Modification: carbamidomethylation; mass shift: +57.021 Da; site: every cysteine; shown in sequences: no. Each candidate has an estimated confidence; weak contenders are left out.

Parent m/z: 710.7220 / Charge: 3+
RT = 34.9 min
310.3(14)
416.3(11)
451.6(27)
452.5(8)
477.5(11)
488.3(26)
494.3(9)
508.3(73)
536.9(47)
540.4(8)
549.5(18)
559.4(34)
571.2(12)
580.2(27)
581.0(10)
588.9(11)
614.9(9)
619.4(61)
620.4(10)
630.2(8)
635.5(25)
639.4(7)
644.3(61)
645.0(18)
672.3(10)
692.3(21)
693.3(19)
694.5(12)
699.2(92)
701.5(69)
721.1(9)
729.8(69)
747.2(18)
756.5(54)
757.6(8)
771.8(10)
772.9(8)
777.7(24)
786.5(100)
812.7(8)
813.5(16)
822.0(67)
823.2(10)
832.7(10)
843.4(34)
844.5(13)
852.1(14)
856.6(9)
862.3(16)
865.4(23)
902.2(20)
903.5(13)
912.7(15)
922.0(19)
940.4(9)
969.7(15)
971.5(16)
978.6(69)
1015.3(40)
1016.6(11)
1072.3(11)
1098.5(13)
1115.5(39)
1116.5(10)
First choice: HLRPDPDALGSQNGLASLIR [99%]
Modifications: none; Formula: C91H152N30O29; Intensity explained: 71%; Backbone bonds with an ion: 16 of 19; Protein match: Phosphoesterase RecJ-like protein (C8U37_1331, A0A2T5I800); Organism: Trichococcus patagoniensis
Labelled peaks: b5^2 (310.3), b7^2 (416.3), b8^2 (451.6), y4 (488.3), b9^2 (508.3), b10^2 (536.9), y5 (559.4), b11^2 (580.2), y12^2 (614.9), b5 (619.4), b5 isotope (620.4), b12-H2O^2 (635.5), b12^2 (644.3), y6 (672.3), b13^2 (701.5), b14^2 (729.8), y15^2 (756.5), b15^2 (786.5), b16-H2O^2 (812.7), b16^2 (822.0), y8 (843.4), y8 isotope (844.5), b17-H2O^2 (856.6), y17^2 (862.3), b17^2 (865.4), b8 (902.2), b18^2 (922.0), y18^2 (940.4), b19-H2O^2 (969.7), y9 (971.5), b19^2 (978.6), b9 (1015.3), y11 (1115.5), y11 isotope (1116.5)

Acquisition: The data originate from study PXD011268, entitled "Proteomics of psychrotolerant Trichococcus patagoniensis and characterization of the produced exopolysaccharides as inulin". organism=Trichococcus patagoniensis. Sample details: strain: DSM 18806T; material: cells; treatment: growth at 0 °C; extract: French press lysate, in-gel tryptic digest; fraction: gel slice c. Enzymatic digestion was performed using trypsin. Instrument: LTQ Orbitrap, CID. Fragment masses are of low resolution, good to about 0.5 m/z.